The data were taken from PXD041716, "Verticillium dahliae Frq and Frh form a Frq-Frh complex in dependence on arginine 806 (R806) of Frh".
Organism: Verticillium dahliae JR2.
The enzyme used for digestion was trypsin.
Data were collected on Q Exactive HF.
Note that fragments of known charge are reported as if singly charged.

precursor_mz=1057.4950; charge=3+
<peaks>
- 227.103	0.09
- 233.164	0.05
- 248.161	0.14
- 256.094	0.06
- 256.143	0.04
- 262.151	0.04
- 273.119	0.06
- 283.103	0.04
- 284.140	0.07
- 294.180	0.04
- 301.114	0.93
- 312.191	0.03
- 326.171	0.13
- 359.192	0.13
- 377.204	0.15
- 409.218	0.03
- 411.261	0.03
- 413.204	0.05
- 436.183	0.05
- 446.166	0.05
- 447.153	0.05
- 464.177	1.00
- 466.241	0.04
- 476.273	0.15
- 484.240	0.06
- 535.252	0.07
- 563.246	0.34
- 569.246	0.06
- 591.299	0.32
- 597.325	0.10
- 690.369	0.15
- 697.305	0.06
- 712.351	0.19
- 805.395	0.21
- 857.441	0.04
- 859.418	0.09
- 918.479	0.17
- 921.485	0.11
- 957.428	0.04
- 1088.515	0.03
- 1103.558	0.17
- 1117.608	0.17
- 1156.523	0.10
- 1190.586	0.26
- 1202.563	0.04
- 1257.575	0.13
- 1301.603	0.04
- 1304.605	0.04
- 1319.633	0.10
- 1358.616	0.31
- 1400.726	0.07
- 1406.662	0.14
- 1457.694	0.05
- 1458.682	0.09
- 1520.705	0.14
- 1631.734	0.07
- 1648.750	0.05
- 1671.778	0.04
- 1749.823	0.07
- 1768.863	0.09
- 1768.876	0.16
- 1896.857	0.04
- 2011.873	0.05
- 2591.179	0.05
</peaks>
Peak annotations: [(248.161, "y2 +TK"), (377.204, "y3 +E"), (476.273, "y4 +V"), (591.299, "y5 +D"), (690.369, "y6 +V"), (805.395, "y7 +D"), (918.479, "y8 +L"), (1103.558, "y10 +GQ"), (1190.586, "y11 +S"), (1319.633, "y12 +E"), (1406.662, "y13 +S"), (1520.705, "y14 +N"), (1749.823, "y16 +TQ"), (1304.605, "y24^2"), (301.114, "b2 +[Carbamidomethyl]-DQ"), (464.177, "b3 +Y"), (563.246, "b4 +V"), (359.192, "y3-H2O"), (1631.734, "y15-NH3"), (2591.179, "y24-NH3"), (283.103, "b2-H2O"), (446.166, "b3-H2O"), (447.153, "b3-NH3"), (957.428, "b8-H2O"), (1257.575, "b11-NH3"), (273.119, "a2"), (436.183, "a3"), (535.252, "a4"), (227.103, "PE internal"), (326.171, "VPE internal"), (413.204, "PEVS internal"), (484.240, "PEVSA internal"), (597.325, "PEVSAL internal")]
Candidates, best first:
  [Carbamidomethyl]-DQYVPEVSALDFTQNSESGQLDVDVETK [more likely than not]
Neutral mass: 3169.463 Da